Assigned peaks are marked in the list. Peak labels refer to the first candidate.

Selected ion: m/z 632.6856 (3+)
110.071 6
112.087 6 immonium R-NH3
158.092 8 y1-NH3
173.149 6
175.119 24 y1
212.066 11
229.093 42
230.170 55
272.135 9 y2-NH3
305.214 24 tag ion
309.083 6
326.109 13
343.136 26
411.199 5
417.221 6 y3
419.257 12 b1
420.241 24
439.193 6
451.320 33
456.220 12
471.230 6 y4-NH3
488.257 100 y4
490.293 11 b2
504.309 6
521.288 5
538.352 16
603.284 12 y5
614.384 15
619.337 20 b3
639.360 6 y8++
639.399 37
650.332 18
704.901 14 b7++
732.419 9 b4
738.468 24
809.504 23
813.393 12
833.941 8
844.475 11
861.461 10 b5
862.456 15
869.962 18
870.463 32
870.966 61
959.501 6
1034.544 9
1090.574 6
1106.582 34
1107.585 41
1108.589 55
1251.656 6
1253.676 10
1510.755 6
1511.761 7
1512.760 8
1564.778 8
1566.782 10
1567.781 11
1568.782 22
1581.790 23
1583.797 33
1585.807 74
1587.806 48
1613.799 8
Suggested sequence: [TMTpro]-NAELEK[TMTpro]DAQNR
Chance of being right: 0.99
Molecular formula: C67[13C]14H136N20[15N]4O27 | Monoisotopic mass: 1895.0358 Da | Error: -0.4 ppm | Source protein: Transcriptional regulator QRICH1 (QRICH1, Q2TAL8) | Residues: 490-500 | Organism: Homo sapiens | Neutral mass: 1895.035 Da | Residues the ladder does not order: Q9-N10

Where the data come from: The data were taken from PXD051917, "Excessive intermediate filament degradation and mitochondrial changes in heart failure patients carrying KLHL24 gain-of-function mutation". The material is from Homo sapiens. Proteins were digested with trypsin. The peptide ions were fragmented by HCD; the mass spectrometer was Orbitrap Exploris 480.